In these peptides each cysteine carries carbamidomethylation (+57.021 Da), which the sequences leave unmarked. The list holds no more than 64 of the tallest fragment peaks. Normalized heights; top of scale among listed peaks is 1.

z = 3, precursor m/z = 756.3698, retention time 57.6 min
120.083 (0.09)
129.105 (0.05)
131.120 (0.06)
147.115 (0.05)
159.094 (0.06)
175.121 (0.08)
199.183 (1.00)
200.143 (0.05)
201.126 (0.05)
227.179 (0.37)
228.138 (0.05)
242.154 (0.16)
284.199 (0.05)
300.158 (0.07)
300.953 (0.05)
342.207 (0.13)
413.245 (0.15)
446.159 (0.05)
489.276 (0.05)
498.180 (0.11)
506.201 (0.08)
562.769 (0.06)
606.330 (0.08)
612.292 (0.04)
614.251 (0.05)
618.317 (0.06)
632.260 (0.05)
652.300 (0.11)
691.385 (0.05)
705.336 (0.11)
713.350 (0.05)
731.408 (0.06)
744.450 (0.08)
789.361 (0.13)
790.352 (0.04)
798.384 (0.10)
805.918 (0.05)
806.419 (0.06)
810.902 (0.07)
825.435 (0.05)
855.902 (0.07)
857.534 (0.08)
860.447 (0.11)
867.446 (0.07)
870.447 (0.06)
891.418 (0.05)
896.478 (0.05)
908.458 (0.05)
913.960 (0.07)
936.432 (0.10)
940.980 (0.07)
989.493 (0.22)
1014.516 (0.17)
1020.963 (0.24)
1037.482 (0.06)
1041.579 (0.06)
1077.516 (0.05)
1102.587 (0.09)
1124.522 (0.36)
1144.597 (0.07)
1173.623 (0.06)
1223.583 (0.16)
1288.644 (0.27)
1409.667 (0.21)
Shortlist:
1) ILGSDADSVWVSTFHSMCVR	99%
Precursor error: +16.1 ppm
Matched intensity: 49%
Bonds covered: 13 of 19
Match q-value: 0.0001
Source protein: ATP-dependent DNA helicase (pcrA, A0A2X0S2N2)
Measured neutral mass: 2266.088 Da
Order taken from the database: S4-D5, S8-V9, S16-V19
Assignments:
120.083 (0.09) imm. F
129.105 (0.05) none
131.120 (0.06) none
147.115 (0.05) none
159.094 (0.06) imm. W
175.121 (0.08) y1
199.183 (1.00) a2
200.143 (0.05) none
201.126 (0.05) none
227.179 (0.37) b2
228.138 (0.05) none
242.154 (0.16) none
284.199 (0.05) b3
300.158 (0.07) none
300.953 (0.05) none
342.207 (0.13) none
413.245 (0.15) none
446.159 (0.05) none
489.276 (0.05) none
498.180 (0.11) none
506.201 (0.08) none
562.769 (0.06) none
606.330 (0.08) none
612.292 (0.04) y10(2+)
614.251 (0.05) none
618.317 (0.06) none
632.260 (0.05) none
652.300 (0.11) y5
691.385 (0.05) none
705.336 (0.11) y11(2+)
713.350 (0.05) none
731.408 (0.06) none
744.450 (0.08) none
789.361 (0.13) y6
790.352 (0.04) none
798.384 (0.10) y13(2+)
805.918 (0.05) none
806.419 (0.06) none
810.902 (0.07) none
825.435 (0.05) none
855.902 (0.07) y14(2+)
857.534 (0.08) none
860.447 (0.11) none
867.446 (0.07) none
870.447 (0.06) none
891.418 (0.05) y15(2+)
896.478 (0.05) none
908.458 (0.05) none
913.960 (0.07) none
936.432 (0.10) y7
940.980 (0.07) none
989.493 (0.22) none
1014.516 (0.17) none
1020.963 (0.24) y18(2+)
1037.482 (0.06) y8
1041.579 (0.06) none
1077.516 (0.05) none
1102.587 (0.09) none
1124.522 (0.36) y9
1144.597 (0.07) none
1173.623 (0.06) none
1223.583 (0.16) y10
1288.644 (0.27) none
1409.667 (0.21) y11

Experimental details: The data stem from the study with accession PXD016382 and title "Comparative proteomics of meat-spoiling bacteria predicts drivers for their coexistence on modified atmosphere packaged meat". Experimental condition: material: bacterial cells; medium: meat simulation medium; time: exponential growth phase. The peptides result from digestion with trypsin. Measured on Q Exactive HF-X (HCD).